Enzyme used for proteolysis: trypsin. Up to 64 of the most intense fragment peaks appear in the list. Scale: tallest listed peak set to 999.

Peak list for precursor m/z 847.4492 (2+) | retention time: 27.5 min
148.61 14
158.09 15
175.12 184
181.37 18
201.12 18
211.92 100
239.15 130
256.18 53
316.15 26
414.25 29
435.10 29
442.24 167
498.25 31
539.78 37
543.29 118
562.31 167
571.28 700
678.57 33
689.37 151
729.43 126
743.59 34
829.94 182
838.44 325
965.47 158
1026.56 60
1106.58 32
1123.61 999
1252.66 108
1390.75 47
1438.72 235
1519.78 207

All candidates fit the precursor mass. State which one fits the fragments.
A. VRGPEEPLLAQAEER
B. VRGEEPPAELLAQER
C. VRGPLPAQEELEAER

B.

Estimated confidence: near certain
Peak labels:
  158.09 y1-NH3
  175.12 y1
  239.15 b2-NH3
  256.18 b2
  414.25 a4
  442.24 b4
  539.78 b10^2
  543.29 a5
  562.31 y10^2
  571.28 b5
  729.43 y6
  838.44 prec-H2O^2
  965.47 b9
  1026.56 y9
  1106.58 y10-NH3
  1123.61 y10
  1252.66 y11
  1390.75 b13
  1438.72 y13
  1519.78 b14